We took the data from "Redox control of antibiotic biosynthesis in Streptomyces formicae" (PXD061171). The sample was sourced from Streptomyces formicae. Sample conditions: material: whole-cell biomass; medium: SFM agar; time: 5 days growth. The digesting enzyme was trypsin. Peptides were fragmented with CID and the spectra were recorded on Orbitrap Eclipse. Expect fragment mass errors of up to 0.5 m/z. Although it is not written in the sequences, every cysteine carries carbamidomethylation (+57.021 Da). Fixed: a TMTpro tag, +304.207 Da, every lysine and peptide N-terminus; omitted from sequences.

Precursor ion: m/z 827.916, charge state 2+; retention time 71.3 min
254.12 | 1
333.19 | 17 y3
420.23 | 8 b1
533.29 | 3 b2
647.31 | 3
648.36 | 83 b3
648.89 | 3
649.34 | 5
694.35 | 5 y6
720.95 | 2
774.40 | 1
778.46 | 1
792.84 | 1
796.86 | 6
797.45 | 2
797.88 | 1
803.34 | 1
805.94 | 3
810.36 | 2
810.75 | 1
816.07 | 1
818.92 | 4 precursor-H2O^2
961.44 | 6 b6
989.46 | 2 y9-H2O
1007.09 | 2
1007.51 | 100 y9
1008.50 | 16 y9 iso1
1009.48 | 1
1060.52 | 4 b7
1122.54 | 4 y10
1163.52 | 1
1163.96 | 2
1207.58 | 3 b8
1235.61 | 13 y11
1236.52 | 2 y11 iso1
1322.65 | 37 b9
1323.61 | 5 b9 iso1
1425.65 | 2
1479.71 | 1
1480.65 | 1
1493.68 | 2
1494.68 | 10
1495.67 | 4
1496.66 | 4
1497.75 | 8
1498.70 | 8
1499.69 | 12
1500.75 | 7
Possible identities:
* DLDPSEVFDGTR: near certain
Modified residues: only the fixed ones | Share of listed intensity explained: 76% | Neutral mass: 1653.817 Da